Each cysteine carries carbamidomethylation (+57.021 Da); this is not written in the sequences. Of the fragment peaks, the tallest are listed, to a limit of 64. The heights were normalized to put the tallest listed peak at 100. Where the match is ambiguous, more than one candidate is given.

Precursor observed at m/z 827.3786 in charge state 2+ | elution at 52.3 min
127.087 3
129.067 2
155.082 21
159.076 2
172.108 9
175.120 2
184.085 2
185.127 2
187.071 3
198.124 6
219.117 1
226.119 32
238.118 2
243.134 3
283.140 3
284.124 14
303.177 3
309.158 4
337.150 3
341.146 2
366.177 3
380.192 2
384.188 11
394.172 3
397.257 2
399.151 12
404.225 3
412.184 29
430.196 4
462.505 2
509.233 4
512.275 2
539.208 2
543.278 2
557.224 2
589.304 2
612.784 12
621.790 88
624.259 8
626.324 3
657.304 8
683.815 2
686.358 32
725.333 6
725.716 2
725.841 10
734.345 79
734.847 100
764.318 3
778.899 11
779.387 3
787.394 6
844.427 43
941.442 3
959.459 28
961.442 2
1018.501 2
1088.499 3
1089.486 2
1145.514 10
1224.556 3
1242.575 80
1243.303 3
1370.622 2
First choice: GEPGAPGEN[Deamidated]GTPGQTGAR (0.99)
Modifications: deamidation on N9; Mass error: +2.2 ppm; Share of listed intensity explained: 87%; Bond coverage: 13 of 17; Protein: Collagen alpha-2(I) chain (COL1A2, P08123); Protein positions: 199-216; Species: Homo sapiens
Assignments: y16++ isotope 734.847, y13++ 621.790, y13+ 1242.575, y16++ 734.345, y9+ 844.427, internal PGA 226.119, y7+ 686.358, b5+ 412.184, y10+ 959.459, internal PG 155.082, b3+ 284.124, internal PGEN[Deamidated] 399.151, y13-H2O++ 612.784, a5+ 384.188, y16-NH3++ 725.841, y12+ 1145.514, y14++ 657.304, y16-H2O++ 725.333, b6+ 509.233, b2+ 187.071, b5-H2O+ 394.172, y3+ 303.177, internal PGQ 283.140, y13-H2O+ 1224.556, y11+ 1088.499, internal PG-CO 127.087, y4+ 404.225, y10-H2O+ 941.442, y15+ 1370.622, b4+ 341.146, y6+ 589.304, internal PGEN[Deamidated]GT 557.224, y1+ 175.120, internal GA 129.067, a2+ 159.076, internal PGAPG 380.192

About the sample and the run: The material is from Homo sapiens. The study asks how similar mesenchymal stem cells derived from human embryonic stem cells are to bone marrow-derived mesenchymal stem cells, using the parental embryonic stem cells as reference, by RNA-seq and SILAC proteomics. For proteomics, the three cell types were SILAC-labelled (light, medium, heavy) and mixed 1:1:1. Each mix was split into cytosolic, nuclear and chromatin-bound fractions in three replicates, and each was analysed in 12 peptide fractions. Recorded for this sample: material: cultured cells; method: SILAC triplex (light, medium, heavy), Q Exactive HCD DDA; mixed cell types: embryonic stem cells, embryonic stem cell-derived MSC, bone marrow-derived MSC; extract: nuclear protein fraction; fraction: 1. The protease here was trypsin. Fragmentation used: HCD.